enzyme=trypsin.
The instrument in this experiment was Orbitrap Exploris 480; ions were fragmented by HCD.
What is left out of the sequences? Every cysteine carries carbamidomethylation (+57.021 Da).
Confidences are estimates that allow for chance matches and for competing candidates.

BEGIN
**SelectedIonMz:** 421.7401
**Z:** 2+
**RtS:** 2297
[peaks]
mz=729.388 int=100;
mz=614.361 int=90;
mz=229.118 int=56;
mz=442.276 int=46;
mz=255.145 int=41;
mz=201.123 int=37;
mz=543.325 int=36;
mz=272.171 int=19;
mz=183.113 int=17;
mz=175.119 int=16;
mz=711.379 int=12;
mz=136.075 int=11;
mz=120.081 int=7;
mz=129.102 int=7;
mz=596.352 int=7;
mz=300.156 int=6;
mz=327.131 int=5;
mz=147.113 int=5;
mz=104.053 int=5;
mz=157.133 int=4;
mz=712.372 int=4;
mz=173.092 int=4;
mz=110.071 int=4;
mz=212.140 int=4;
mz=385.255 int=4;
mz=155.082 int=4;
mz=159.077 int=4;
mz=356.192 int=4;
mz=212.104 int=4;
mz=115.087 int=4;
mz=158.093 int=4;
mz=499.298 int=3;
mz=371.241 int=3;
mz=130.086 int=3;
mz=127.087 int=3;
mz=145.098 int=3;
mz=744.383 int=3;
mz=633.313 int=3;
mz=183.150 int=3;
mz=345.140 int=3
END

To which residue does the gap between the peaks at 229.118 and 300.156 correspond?
It works out to 71.038, which fits alanine (A) (residue mass 71.037).

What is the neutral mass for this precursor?
The value is 841.466 Da, the product of (m/z − 1.00728) and 2.

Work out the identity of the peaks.
m/z 175.119: y1 +R
m/z 272.171: y2 +P
m/z 385.255: y3 +L
m/z 442.276: y4 +G
m/z 543.325: y5 +T
m/z 614.361: y6 +A
m/z 729.388: y7 +D
m/z 229.118: b2 +ID
m/z 300.156: b3 +A
m/z 158.093: y1-NH3
m/z 255.145: y2-NH3
m/z 596.352: y6-H2O
m/z 711.379: y7-H2O
m/z 356.192: y7-H2O²⁺
m/z 201.123: a2
m/z 145.098: AT-CO internal
m/z 155.082: AT-H2O internal
m/z 159.077: TG internal
m/z 173.092: AT internal
m/z 345.140: DATG internal

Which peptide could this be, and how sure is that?
IDATGLPR [99%]

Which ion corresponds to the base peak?
Peak at m/z 729.388, assigned y7: the last 7 residues (DATGLPR), charge 1+.

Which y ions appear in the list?
y1, y2, y3, y4, y5, y6 and y7.

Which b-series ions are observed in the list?
b2 and b3.